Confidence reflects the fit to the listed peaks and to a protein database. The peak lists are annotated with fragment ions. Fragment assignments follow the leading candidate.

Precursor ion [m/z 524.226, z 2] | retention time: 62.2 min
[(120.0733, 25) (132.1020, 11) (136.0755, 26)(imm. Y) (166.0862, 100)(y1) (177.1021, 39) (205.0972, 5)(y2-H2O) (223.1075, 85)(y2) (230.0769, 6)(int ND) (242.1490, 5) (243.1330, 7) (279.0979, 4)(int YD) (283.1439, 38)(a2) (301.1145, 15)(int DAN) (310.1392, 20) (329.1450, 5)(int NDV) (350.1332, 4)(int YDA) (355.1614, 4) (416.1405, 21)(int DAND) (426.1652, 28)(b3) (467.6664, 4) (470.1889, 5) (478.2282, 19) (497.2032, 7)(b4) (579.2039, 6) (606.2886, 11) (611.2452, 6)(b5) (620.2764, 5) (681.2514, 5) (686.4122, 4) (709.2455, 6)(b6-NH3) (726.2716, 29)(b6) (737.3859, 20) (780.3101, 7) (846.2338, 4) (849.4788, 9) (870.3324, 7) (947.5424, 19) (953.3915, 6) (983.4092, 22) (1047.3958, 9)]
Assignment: FYDANDVGF (very strong, 99%)
Chemical formula: C49H62N10O16; Calculated monoisotopic mass: 1046.4345 Da; Backbone bonds with an ion: 6 of 8; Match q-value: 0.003; From protein: UDP-GalNAc:beta-1,3-N-acetylgalactosaminyltransferase 2 (B3GALNT2, Q8NCR0); Organism: Homo sapiens; Precursor neutral mass: 1046.437 Da; Order taken from the database: F1-D3

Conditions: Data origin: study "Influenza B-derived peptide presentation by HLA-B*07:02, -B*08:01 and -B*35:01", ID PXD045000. The specimen is from Homo sapiens. The sample: strain: C1R.B*07:02; material: B-lymphoblastoid cells; genotype: transfected with HLA-B*07:02; treatment: uninfected; extract: HLA class I peptides immunopurified with W6/32 antibody; fraction: pool 9. Digestion protocol: none (no protease). These spectra were measured on Q Exactive.